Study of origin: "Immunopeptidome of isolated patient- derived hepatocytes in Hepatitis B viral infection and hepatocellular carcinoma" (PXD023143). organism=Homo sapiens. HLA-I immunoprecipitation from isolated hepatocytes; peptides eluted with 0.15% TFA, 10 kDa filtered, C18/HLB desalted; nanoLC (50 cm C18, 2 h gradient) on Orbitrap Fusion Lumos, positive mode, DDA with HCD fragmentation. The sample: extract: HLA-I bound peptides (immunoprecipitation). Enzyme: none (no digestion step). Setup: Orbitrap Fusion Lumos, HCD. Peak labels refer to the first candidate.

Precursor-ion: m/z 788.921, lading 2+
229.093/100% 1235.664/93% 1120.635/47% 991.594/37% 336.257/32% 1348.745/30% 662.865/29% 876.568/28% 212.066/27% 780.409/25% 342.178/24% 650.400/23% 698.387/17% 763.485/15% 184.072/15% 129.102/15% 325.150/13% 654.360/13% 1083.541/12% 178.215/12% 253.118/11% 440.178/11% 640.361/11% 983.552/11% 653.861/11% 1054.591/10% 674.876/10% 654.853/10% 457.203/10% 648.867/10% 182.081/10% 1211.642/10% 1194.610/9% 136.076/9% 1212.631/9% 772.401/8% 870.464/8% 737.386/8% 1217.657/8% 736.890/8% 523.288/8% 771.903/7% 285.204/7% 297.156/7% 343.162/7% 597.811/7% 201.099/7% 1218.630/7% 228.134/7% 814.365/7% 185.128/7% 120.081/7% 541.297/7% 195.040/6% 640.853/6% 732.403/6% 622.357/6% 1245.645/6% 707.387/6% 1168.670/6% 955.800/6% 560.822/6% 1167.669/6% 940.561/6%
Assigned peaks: y1 +Y at 182.081, y2 +A at 253.118, y5 +RKL at 650.400, y6 +I at 763.485, y7 +L at 876.568, y8 +D at 991.594, y9 +E at 1120.635, y9^2 at 560.822, y10 +D at 1235.664, y11 +L at 1348.745, y11^2 at 674.876, b2 +NN at 229.093, b3 +L at 342.178, b4 +D at 457.203, b7 +EDL at 814.365, b9 +IR at 1083.541, b10 +K at 1211.642, b11^2 +L at 662.865, b12^2 +A at 698.387, y10-18 at 1217.657, y10-17 at 1218.630, b2-17 at 212.066, b3-17 at 325.150, b4-17 at 440.178, b10-17 at 1194.610, b10-17^2 at 597.811, b11-18^2 at 653.861, a2 at 201.099, precursor-17^2 at 780.409, LA internal at 185.128, NL internal at 228.134, RK internal at 285.204, NLD internal at 343.162, imm(Y) at 136.076, b11-18^2 M+1 at 654.360
Rank 1: NNLDEDLIRKLAY (0.99)
Molecular formula: C69H113N19O23
Monoisotopic mass: 1575.8257 Da
Explained intensity: 73%
Bond coverage: 11 of 12
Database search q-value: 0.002
Protein's organism: Homo sapiens
Precursor neutral mass: 1575.827 Da
Stretches of unproven order: none